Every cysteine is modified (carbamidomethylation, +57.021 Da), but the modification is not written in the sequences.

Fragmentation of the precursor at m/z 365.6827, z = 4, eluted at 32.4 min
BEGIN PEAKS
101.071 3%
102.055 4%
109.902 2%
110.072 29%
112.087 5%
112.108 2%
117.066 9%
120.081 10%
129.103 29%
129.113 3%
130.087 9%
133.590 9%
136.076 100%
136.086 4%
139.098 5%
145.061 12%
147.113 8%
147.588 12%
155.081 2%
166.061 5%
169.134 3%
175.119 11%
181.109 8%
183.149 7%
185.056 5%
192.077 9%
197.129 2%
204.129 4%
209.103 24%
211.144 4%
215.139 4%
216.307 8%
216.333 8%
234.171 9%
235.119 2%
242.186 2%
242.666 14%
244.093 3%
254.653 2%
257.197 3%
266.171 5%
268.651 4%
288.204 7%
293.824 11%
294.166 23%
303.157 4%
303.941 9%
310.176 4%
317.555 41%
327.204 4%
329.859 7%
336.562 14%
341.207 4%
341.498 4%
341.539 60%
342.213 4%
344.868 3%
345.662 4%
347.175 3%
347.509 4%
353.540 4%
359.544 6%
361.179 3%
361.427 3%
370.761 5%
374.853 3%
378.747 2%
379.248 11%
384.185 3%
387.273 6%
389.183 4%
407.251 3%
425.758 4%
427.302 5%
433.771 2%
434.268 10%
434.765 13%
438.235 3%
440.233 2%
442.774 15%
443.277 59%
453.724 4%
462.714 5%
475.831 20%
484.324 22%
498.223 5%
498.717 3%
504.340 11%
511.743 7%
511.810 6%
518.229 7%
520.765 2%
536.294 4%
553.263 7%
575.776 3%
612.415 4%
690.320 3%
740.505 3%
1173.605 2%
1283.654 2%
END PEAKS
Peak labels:
- imm. Q, 101.07
- imm. E, 102.06
- imm. H, 110.07
- imm. R-NH3, 112.09
- imm. F, 120.08
- y1-H2O, 129.10
- a1, 129.11
- y1-NH3, 130.09
- imm. Y, 136.08
- y1, 147.11
- b2++, 147.59
- b3++, 204.13
- a2, 266.17
- b4++, 268.65
- b2, 294.17
- b7+++, 303.16
- y2, 310.18
- b8+++, 341.50
- y5++, 345.66
- parent-H2O++++, 361.18
- parent-NH3++++, 361.43
- b9+++, 384.19
- y6++, 389.18
- b3, 407.25
- y3, 438.24
- y7++, 462.71
- b8++, 511.74
- y8-H2O++, 518.23
- b4, 536.29
- y4, 553.26
- b9++, 575.78
- y5, 690.32
Proposed peptide: RHLEFSHDQYK 0.99
Molecular formula: C65H94N20O19 | Calculated mass: 1458.7004 Da | Mass error: +0.9 ppm | Explained intensity: 35% | Bonds covered: 9 of 10 | Source protein: N-acetylneuraminate-9-phosphate synthase (Nans, Q99J77) | Residues: 86-96 | Protein's organism: Mus musculus | Neutral mass: 1458.702 Da | Stretches of unproven order: R1-H2

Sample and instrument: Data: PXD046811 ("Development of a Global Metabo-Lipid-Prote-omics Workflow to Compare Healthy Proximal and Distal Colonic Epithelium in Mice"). Sampled organism(s): Mus musculus. Conditions of this sample: genotype: wild type; health: healthy. Proteins were cut into peptides with trypsin. MS instrument: Q Exactive HF-X | fragmentation: HCD.